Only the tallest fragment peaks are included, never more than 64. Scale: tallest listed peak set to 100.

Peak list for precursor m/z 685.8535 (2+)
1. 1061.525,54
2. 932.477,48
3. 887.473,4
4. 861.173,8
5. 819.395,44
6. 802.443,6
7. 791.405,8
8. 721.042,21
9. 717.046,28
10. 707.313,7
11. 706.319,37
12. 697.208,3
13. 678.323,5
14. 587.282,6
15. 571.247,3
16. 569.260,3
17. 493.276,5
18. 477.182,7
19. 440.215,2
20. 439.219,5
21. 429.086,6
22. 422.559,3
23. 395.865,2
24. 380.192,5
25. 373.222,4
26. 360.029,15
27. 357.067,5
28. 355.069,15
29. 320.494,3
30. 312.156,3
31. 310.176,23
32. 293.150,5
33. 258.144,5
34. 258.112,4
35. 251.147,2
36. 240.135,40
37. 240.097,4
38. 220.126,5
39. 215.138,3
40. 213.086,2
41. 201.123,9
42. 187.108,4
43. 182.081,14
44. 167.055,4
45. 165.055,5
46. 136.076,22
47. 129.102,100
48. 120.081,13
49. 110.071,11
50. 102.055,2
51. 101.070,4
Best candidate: [Gln->pyro-Glu]-QTVQEHLIEKY
Reliability: firm, 99%
Modified residues: cyclisation to pyroglutamate on the N-terminus | Chemical formula: C62H95N15O20 | Monoisotopic mass: 1369.6878 Da | Mass error: +3.4 ppm | Cleavages seen: 9 of 10 | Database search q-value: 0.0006 | Taxon: Homo sapiens | Observed mass: 1369.692 Da
Identified fragments:
1. 1061.525,54 b9
2. 932.477,48 b8
3. 887.473,4 unknown
4. 861.173,8 unknown
5. 819.395,44 b7
6. 802.443,6 y6
7. 791.405,8 a7
8. 721.042,21 unknown
9. 717.046,28 unknown
10. 707.313,7 unknown
11. 706.319,37 b6
12. 697.208,3 unknown
13. 678.323,5 a6
14. 587.282,6 unknown
15. 571.247,3 unknown
16. 569.260,3 b5
17. 493.276,5 int EHLI
18. 477.182,7 unknown
19. 440.215,2 b4
20. 439.219,5 y3
21. 429.086,6 unknown
22. 422.559,3 unknown
23. 395.865,2 unknown
24. 380.192,5 int EHL
25. 373.222,4 unknown
26. 360.029,15 unknown
27. 357.067,5 unknown
28. 355.069,15 unknown
29. 320.494,3 unknown
30. 312.156,3 b3
31. 310.176,23 y2
32. 293.150,5 y2-NH3
33. 258.144,5 int EK
34. 258.112,4 unknown
35. 251.147,2 unknown
36. 240.135,40 int EK-H2O
37. 240.097,4 unknown
38. 220.126,5 unknown
39. 215.138,3 unknown
40. 213.086,2 b2
41. 201.123,9 int TV
42. 187.108,4 unknown
43. 182.081,14 y1
44. 167.055,4 unknown
45. 165.055,5 unknown
46. 136.076,22 imm. Y
47. 129.102,100 unknown
48. 120.081,13 unknown
49. 110.071,11 imm. H
50. 102.055,2 imm. E
51. 101.070,4 imm. Q

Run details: Species of origin: Homo sapiens. The analysis was done without digesting the sample with a protease. Instrument = orbitrap.